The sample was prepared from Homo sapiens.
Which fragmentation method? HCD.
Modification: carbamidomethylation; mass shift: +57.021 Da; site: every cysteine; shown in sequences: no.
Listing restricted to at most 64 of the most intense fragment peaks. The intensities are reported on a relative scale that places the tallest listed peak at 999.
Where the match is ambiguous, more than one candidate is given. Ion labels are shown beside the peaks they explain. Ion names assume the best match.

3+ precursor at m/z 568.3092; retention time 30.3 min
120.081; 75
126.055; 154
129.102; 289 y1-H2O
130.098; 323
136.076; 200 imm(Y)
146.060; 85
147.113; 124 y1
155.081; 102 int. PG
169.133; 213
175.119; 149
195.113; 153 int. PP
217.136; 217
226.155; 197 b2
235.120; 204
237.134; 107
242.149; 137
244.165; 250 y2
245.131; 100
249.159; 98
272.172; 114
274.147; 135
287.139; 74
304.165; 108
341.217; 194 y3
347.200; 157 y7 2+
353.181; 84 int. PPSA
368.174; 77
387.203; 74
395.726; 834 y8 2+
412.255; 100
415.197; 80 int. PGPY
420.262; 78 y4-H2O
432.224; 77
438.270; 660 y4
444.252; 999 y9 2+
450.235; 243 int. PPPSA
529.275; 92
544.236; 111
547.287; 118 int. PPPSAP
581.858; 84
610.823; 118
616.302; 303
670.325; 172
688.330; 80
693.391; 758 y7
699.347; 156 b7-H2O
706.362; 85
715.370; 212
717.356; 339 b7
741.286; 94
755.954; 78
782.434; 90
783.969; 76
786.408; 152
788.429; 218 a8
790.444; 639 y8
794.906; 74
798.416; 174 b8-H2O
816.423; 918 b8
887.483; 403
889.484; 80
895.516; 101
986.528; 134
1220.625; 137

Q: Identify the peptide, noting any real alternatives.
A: KPGPYSSVPPPSAPPPK, very strong, 99%